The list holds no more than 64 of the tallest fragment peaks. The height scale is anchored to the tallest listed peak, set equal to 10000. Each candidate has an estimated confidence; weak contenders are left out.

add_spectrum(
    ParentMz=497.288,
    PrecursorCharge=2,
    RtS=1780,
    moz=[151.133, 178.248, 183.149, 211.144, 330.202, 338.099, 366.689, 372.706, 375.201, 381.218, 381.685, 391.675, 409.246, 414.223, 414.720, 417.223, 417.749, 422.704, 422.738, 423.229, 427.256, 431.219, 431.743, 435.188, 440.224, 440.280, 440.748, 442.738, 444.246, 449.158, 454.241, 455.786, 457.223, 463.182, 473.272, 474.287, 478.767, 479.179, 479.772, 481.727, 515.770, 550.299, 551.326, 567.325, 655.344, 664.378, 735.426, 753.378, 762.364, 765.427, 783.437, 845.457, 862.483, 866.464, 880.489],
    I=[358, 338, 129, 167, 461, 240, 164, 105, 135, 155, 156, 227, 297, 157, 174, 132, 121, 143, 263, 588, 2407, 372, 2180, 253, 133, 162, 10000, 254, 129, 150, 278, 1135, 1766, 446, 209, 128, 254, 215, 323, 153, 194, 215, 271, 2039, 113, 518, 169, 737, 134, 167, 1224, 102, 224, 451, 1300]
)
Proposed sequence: IPKNNPPTL
How sure: low, 50%
Runners-up: LPKNNPPTI (low, 50%)
Ion assignments, assuming the first:
y3: 330.20
y4: 427.26
y6: 655.34
y7: 783.44
y8: 880.49
y8++: 440.75
b2: 211.14
b5: 567.33
b6: 664.38
b7++: 381.22
b8: 862.48
b8++: 431.74
y4-H2O: 409.25
y7-H2O: 765.43
b5-NH3: 550.30
b7-NH3++: 372.71
b8-NH3: 845.46
b8-H2O++: 422.74
b8-NH3++: 423.23
a2: 183.15
internal PKNN: 454.24

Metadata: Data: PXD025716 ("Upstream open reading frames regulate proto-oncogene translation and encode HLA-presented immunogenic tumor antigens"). Sample source (organism): Homo sapiens. Immunopeptidome study searching for HLA class I ligands derived from upstream open reading frames (uORFs) in malignant and benign tissues to find tumor-associated antigens. This deposit holds only benign CD34-enriched hematopoietic progenitor cells from five donors, each measured in 3 to 5 technical replicate injections. Experimental condition: material: CD34-enriched hematopoietic progenitor cells from mobilized blood; clinical group: benign (no hematological malignancy); extract: HLA class I peptides (W6/32 immunoaffinity); method: nano-LC-MS/MS, Orbitrap Fusion Lumos, CID, positive. Which protease was used? None; the peptides were measured undigested. Acquired with CID fragmentation.